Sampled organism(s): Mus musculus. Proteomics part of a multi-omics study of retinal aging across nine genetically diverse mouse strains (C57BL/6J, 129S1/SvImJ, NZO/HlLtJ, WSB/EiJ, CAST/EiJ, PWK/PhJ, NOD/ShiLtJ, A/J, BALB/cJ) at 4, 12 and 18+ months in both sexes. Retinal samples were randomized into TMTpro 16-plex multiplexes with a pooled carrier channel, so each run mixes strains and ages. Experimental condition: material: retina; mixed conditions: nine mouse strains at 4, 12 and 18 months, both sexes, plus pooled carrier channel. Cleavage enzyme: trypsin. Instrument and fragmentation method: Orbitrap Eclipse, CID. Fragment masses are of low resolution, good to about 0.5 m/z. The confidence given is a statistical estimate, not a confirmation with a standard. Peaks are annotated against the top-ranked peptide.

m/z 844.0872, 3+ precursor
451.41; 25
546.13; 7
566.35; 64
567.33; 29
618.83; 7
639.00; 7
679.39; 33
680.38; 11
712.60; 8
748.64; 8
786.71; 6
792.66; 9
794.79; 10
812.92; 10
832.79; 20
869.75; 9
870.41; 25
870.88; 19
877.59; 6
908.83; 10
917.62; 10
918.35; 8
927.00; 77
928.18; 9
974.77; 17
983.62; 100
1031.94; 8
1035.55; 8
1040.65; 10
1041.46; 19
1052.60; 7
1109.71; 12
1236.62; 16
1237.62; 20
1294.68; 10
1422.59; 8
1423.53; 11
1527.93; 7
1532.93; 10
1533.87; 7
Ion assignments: 451.41 -> y1, 566.35 -> y2, 679.39 -> y3, 792.66 -> y4, 1237.62 -> y9, 1294.68 -> y10, 786.71 -> y16³⁺, 546.13 -> b4, 1236.62 -> b7, 618.83 -> b7²⁺, 1422.59 -> b9, 869.75 -> b13²⁺, 1040.65 -> b16²⁺, 917.62 -> b14-H2O²⁺, 567.33 -> y2 13C, 680.38 -> y3 13C
Call: [Acetyl]-MDQEEEK[TMTpro]GEGGSDLLDK[TMTpro] (almost certain, 99%)
Theoretical neutral mass: 2529.2402 Da
Precursor mass error: -0.2 ppm
Share of listed intensity explained: 39%
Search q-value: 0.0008
Source protein: Purkinje cell protein 2 (L7) (Pcp2, A8IK50)
Residues: 1-17
Organism: Mus musculus
Order taken from the database: D2-E4, E5-K7, G10-D13